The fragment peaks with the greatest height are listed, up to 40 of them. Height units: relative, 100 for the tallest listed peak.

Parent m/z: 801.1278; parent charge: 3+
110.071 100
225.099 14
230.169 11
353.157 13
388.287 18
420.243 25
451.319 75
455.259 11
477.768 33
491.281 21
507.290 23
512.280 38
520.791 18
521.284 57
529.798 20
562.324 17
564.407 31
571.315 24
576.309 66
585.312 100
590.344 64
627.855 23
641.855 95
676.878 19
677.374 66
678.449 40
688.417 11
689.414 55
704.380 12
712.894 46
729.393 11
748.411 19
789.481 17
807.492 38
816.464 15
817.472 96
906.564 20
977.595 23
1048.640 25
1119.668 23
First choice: (+304.21)-DAVVQHSQLAAAVENLK(+304.21) (near certain, 99%)
Modified residues: a TMTpro tag on the N-terminus and a TMTpro tag on K17 | Monoisotopic mass: 2400.3622 Da | Error: -0.3 ppm | Bonds covered: 16 of 16 | Protein: Exocyst complex component 3 (EXOC3, O60645) | Protein positions: 101-117 | Species: Homo sapiens
Interpreted peaks: 585.312 = b8++, 110.071 = H immonium, 817.472 = b5, 641.855 = b9++, 451.319 = y1, 576.309 = b8-H2O++, 677.374 = b10++, 590.344 = b3, 521.284 = b7++, 689.414 = b4, 712.894 = b11++, 678.449 = y3, 512.280 = b7-H2O++, 807.492 = y4, 477.768 = b6++, 564.407 = y2, 420.243 = b1, 1048.640 = y7, 1119.668 = y8, 977.595 = y6, 491.281 = b2, 906.564 = y5, 748.411 = b12++, 789.481 = y4-H2O, 225.099 = internal HS, 353.157 = internal QHS, 704.380 = b11-NH3++

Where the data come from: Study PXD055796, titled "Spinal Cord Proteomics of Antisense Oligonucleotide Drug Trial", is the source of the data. Species of origin: Homo sapiens. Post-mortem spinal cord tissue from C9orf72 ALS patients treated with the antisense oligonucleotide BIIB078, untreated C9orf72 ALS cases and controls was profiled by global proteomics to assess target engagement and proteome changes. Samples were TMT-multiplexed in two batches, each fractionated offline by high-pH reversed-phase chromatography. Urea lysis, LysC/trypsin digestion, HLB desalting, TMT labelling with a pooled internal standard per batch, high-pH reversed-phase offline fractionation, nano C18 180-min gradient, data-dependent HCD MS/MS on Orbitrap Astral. Conditions of this sample: run type: fraction series; material: spinal cord tissue; extract: high-pH reversed-phase peptide fraction; fraction: 86. Proteins were cut into peptides with trypsin. Spectra were recorded on Orbitrap Astral using HCD fragmentation.